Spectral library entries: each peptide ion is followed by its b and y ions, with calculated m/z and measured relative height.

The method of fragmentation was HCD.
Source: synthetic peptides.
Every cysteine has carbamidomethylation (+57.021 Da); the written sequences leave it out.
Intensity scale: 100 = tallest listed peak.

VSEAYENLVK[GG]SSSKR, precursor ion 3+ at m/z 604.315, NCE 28
-----
175.119 4% "y1"
187.108 17% "b2"
316.150 3% "b3"
387.187 3% "b4"
390.246 1% "y3"
403.728 3% "y6^2"
453.262 2% "y7^2"
477.278 3% "y4"
509.804 2% "y8^2"
564.310 9% "y5"
566.825 9% "y9^2"
631.347 19% "y10^2"
712.878 41% "y11^2"
748.397 53% "y12^2"
806.448 14% "y6"
812.918 67% "y13^2"
856.434 100% "y14^2"
905.516 9% "y7"
1018.600 3% "y8"
1132.643 4% "y9"
1261.686 2% "y10"
-----

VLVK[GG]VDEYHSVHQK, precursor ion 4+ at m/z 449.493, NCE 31
-----
147.113 21% "y1"
213.160 67% "b2"
275.171 17% "y2"
277.687 3% "b4^2"
312.228 3% "b3"
368.198 18% "y6^2"
412.230 22% "y3"
449.730 24% "y7^2"
495.248 17% "y11^3"
511.299 9% "y4"
514.251 19% "y8^2"
528.271 61% "y12^3"
554.366 5% "b4"
565.965 14% "y13^3"
571.765 63% "y9^2"
598.331 47% "y5"
621.299 100% "y10^2"
735.390 34% "y6"
742.368 52% "y11^2"
791.902 9% "y12^2"
898.453 7% "y7"
1027.496 4% "y8"
1142.522 7% "y9"
1241.591 4% "y10"
-----

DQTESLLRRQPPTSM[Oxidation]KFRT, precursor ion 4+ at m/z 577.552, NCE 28
-----
120.066 4% "y1"
244.093 21% "b2"
276.167 3% "y2"
345.140 1% "b3"
349.686 3% "y5^2"
393.202 1% "y6^2"
423.235 7% "y3"
540.779 1% "y9^2"
545.303 3% "y13^3"
550.296 1% "b9^2"
551.330 6% "y4"
612.009 7% "y15^3"
614.326 1% "b10^2"
655.023 16% "y16^3"
688.705 100% "y17^3"
731.392 3% "y18^3"
761.902 3% "b13^2"
805.418 3% "b14^2"
878.936 1% "b15^2"
-----

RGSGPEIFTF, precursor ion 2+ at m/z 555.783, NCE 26
-----
166.086 35% "y1"
267.134 73% "y2"
292.643 2% "b6^2"
349.185 17% "b7^2"
414.202 13% "y3"
422.719 23% "b8^2"
455.236 1% "b5"
473.243 44% "b9^2"
584.279 28% "b6"
697.363 94% "b7"
844.431 100% "b8"
945.479 34% "b9"
-----